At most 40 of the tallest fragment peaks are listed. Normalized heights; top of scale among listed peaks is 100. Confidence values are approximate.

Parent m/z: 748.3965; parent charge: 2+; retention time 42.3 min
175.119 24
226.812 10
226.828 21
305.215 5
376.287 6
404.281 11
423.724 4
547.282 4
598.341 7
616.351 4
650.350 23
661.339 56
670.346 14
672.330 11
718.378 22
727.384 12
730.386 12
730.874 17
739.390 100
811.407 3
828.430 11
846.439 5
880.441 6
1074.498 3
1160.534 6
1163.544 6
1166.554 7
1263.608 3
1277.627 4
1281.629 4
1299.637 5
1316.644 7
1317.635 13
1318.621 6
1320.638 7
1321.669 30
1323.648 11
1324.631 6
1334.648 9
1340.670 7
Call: [TMTpro]-VMDTEGRIDR
Est. probability: 95%
PTMs: a TMTpro tag on the N-terminus | Monoisotopic mass: 1494.7785 Da | Error: -0.0 ppm | Explained intensity: 60% | Bonds covered: 5 of 9 | Source protein: Large ribosomal subunit protein bL31B (rpmE2, Q6MRL0) | Position in protein: 64-73 | Organism: Bdellovibrio bacteriovorus | Order not shown by the fragments: M2-D3, T4-E5, G6-R7, I8-D9
Ions assigned: {"175.119": "y1", "305.215": "tag ion", "376.287": "a1", "404.281": "b1", "423.724": "y7²⁺", "547.282": "b7²⁺", "598.341": "y5-H2O", "616.351": "y5", "650.350": "b3", "661.339": "b9²⁺", "727.384": "y6-H2O", "739.390": "precursor-H2O²⁺", "828.430": "y7-H2O", "846.439": "y7", "880.441": "b5", "1074.498": "y9-H2O", "1321.669": "b9"}

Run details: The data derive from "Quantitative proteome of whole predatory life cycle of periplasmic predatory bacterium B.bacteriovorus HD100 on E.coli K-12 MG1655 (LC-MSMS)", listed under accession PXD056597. The sample comes from Bdellovibrio bacteriovorus HD100. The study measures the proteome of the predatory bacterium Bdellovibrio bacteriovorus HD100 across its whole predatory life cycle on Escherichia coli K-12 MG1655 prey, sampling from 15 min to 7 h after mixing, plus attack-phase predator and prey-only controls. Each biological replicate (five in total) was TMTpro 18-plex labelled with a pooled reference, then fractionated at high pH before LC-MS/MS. The sample: strain: HD100 and K-12 MG1655; material: cell pellet; genotype: wild type; medium: Ca/HEPES buffer. The proteins were cleaved with trypsin. Instrument used: Orbitrap Fusion Lumos.